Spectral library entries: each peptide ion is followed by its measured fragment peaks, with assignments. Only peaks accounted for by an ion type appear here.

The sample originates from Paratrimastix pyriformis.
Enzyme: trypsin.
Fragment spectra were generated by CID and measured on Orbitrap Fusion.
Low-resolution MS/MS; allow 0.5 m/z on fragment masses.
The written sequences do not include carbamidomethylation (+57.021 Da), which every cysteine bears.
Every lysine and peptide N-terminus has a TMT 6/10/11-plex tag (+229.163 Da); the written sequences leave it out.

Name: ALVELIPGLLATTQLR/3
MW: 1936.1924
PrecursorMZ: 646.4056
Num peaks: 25
288.25 12 y2
378.41 8 b5++
416.31 11 y3
417.22 4 y3 isotope
434.99 17 b6++
511.90 4 b8++
517.29 17 y4
518.32 5 y4 isotope
526.50 17 y10-H2O++
535.64 100 y10++
568.66 26 b9++
618.23 15 y5
660.69 13 b11++
689.43 16 y6
690.56 6 y6 isotope
711.20 19 b12++
755.39 18 b5
756.39 7 b5 isotope
802.37 7 y7
825.68 4 b14++
868.57 57 b6
869.60 30 b6 isotope
1022.59 3 b8
1069.70 16 y10
1070.72 11 y10 isotope
Match confidence: 0.99

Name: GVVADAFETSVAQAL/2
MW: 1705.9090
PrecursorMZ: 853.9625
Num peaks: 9
402.25 36 y4
653.27 67 b5-H2O
742.39 24 b6
889.58 42 b7
1119.62 35 b9
1206.63 20 b10
1305.79 100 b11
1306.81 12 b11 isotope
1376.81 52 b12
Match confidence: 0.99

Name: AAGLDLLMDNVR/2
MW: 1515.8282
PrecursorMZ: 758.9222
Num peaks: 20
301.32 13 b1
371.27 8 y3-NH3
372.23 11 b2
388.31 49 y3
429.26 10 b3
542.30 15 b4
634.19 9 y5
657.27 100 b5
747.30 21 y6
750.03 42 prec-H2O++
770.50 26 b6
860.60 89 y7
883.62 29 b7
975.43 14 y8
1014.58 8 b8
1129.68 67 b9
1145.75 21 y10
1216.73 20 y11
1243.70 8 b10
1342.83 10 b11
Match confidence: 0.99

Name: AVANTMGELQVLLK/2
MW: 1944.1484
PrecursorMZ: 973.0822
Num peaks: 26
301.24 23 b1
376.21 53 y1
400.21 39 b2
471.24 28 b3
489.33 46 y2
585.29 29 b4
602.48 54 y3
686.27 50 b5
701.40 36 y4
799.49 19 b6-H2O
817.44 29 b6
829.73 15 y5
942.64 56 y6
964.44 100 prec-H2O++
1003.55 36 b8
1116.59 27 b9
1128.73 60 y8
1244.73 48 b10
1259.89 39 y9
1343.91 64 b11
1361.06 45 y10
1456.86 48 b12
1474.95 30 y11
1546.01 33 y12
1569.99 41 b13
1645.02 18 y13
Match confidence: 0.99